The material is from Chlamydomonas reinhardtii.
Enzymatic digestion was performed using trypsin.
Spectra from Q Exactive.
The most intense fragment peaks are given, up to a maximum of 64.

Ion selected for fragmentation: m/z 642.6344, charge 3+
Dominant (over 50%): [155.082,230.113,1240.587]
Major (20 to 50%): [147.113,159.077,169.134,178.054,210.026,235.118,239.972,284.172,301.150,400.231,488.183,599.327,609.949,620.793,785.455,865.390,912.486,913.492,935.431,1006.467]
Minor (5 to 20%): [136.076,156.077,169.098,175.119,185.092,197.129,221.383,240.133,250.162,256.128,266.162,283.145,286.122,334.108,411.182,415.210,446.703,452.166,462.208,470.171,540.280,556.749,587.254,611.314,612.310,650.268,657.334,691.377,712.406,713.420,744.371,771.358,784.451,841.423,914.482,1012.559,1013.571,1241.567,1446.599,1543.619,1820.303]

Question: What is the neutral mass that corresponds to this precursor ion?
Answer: 1924.881 Da, i.e. (m/z − 1.00728) × 3.

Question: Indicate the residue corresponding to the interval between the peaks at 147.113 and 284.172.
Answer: For a gap of 137.059, the match is histidine (H), with residue mass 137.059.

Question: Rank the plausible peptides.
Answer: VPGMSDVPHAYDELMHK
Certainty: high, 99%

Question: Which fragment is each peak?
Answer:
147.113: y1
284.172: y2
415.210: y3
657.334: y5
935.431: y7
1006.467: y8
1240.587: y10
620.793: y10++
771.358: y13++
865.390: y15++
197.129: b2
587.254: b6
266.162: y2-H2O
169.134: a2
286.122: int PGM
334.108: int MSD
488.183: int PGMSD
136.076: imm Y
Looks chimeric with: SAAAPAAATQAVEAIAQPQR (3+, m/z 641.34): b2 159.077, y1 175.119, b3 230.113, b4 301.150, y3 400.231, b7 540.280, y5 599.327, b8 611.314, y6 712.406, y8 912.486